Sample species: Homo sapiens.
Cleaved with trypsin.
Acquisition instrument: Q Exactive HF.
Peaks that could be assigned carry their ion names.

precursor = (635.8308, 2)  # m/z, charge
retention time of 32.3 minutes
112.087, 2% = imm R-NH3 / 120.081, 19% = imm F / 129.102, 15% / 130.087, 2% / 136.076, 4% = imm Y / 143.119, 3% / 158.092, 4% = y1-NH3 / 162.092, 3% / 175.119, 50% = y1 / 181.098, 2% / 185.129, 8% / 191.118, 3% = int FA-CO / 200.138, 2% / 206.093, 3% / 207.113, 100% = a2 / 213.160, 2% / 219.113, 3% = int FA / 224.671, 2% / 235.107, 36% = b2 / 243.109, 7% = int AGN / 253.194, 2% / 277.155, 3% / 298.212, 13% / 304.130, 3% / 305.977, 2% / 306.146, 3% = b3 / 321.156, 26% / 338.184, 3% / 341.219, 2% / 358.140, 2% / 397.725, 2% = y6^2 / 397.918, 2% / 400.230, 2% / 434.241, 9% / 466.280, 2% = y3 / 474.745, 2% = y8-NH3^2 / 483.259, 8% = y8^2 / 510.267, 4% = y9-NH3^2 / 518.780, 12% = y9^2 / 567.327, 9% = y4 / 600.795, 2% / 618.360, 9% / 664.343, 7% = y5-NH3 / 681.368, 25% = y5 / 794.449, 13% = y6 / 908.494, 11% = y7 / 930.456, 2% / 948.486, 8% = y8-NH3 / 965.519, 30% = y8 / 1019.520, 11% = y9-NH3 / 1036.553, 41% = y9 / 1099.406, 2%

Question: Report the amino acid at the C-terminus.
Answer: It is arginine (R).

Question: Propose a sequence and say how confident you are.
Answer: SFAGNLNTYKR
Estimated confidence: 99%

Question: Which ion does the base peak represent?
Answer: The ion a2 gives the peak at m/z 207.113; it corresponds to the first 2 residues (SF), charge 1+, minus CO.

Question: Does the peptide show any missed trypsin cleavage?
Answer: 1 skipped, after K10.

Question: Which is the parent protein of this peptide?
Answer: ATP-dependent 6-phosphofructokinase, platelet type (PFKP, Q01813), residues 386 to 396.

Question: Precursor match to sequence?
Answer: The deviation from the calculated m/z of 635.8306 is +0.4 ppm.